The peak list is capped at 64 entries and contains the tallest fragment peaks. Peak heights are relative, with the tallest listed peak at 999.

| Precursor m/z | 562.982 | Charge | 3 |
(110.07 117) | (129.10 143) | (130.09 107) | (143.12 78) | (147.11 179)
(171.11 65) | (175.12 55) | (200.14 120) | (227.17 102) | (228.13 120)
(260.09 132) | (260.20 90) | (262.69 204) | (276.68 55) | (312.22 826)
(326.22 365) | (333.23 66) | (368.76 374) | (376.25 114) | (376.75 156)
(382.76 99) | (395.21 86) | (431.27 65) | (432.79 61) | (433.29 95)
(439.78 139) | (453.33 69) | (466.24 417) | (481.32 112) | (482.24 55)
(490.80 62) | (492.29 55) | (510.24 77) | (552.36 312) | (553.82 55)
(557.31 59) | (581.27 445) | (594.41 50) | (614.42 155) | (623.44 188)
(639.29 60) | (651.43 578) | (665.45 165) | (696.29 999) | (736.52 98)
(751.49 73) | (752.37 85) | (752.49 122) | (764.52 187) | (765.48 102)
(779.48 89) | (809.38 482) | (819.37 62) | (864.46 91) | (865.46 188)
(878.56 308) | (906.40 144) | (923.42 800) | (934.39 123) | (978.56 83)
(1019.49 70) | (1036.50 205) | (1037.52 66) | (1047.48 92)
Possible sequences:
#1 RKPVAVINIDDAYGR: high
Elemental formula: C74H123N23O22
Monoisotopic mass: 1685.9213 Da
Share of listed intensity explained: 57%
Bond coverage: 10 of 14
Protein match: UDP-N-acetylmuramoyl-L-alanyl-D-glutamate--2,6-diaminopimelate ligase (murE, B2UPL3)
Residues: 237-251
Protein's organism: Akkermansia muciniphila
Observed mass: 1685.924 Da
Order not shown by the fragments: R1-V4, Y13-G14
Peak assignments:
696.29  y6
923.42  y8
651.43  b6
809.38  y7
581.27  y5
466.24  y4
326.22  b6(2+)
552.36  b5
878.56  b8
1036.50  y9
764.52  b7
906.40  y8-17
439.78  b8(2+)
200.14  IN-28 internal
228.13  IN internal
481.32  b4
382.76  b7(2+)
736.52  a7
395.21  y3
143.12  VA-28 internal
453.33  a4
431.27  b8-17(2+)
171.11  VA internal
557.31  precursor-17(3+)
175.12  y1
276.68  b5(2+)

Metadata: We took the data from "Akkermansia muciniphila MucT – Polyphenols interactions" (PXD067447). Organism(s): Akkermansia muciniphila ATCC BAA-835. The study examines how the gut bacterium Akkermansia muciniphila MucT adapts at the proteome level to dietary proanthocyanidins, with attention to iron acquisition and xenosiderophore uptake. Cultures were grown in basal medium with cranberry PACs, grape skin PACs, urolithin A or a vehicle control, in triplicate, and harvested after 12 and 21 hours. Cleavage enzyme: trypsin. Recorded with HCD fragmentation (instrument: Orbitrap Exploris 480).